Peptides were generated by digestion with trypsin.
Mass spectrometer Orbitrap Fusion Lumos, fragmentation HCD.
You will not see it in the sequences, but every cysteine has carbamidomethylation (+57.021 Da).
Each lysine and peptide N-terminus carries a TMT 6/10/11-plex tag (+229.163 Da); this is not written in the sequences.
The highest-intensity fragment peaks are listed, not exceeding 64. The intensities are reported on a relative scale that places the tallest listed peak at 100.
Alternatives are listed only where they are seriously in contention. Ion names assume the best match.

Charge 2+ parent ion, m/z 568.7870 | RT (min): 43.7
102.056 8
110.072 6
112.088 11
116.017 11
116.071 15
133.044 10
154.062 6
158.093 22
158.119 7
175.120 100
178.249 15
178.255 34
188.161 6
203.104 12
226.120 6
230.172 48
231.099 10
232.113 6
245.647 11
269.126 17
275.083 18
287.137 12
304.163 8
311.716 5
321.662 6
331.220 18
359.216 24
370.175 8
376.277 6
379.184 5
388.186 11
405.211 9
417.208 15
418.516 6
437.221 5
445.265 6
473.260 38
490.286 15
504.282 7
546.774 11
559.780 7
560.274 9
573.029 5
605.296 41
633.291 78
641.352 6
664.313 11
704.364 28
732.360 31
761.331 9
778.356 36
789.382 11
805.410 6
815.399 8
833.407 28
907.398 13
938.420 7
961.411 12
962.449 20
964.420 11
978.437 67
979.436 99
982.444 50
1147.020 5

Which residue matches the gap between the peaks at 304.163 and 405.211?
Observed 101.048, residue mass 101.048, matched to threonine (T).

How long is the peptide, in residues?
7 amino acid residues.

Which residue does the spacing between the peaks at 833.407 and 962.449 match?
Gap of 129.042 observed, consistent with residue mass 129.043 for glutamate (E).

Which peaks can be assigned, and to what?
immonium E at 102.056 | immonium R-NH3 at 112.088 | immonium C(cam) at 133.044 | y1-NH3 at 158.093 | y1 at 175.120 | TE-CO internal at 203.104 | cleaved tag at 230.172 | TE internal at 231.099 | NC internal at 275.083 | y2-NH3 at 287.137 | y2 at 304.163 | a1 at 331.220 | b1 at 359.216 | y3-NH3 at 388.186 | y3 at 405.211 | a2 at 445.265 | b2 at 473.260 | y4 at 504.282 | precursor-H2O++ at 559.780 | precursor-NH3++ at 560.274 | a3 at 605.296 | b3 at 633.291 | y5 at 664.313 | a4 at 704.364 | b4 at 732.360 | y6-NH3 at 761.331 | y6 at 778.356 | a5 at 805.410 | b5-H2O at 815.399 | b5 at 833.407 | b6 at 962.449

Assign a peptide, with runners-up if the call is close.
ENCVTER
Estimated confidence: 0.99

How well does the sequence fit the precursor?
The m/z should be 568.7820 in theory, so the error is +8.8 ppm.

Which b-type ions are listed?
b1, b2, b3, b4, b5 and b6.

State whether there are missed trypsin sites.
No missed cleavages.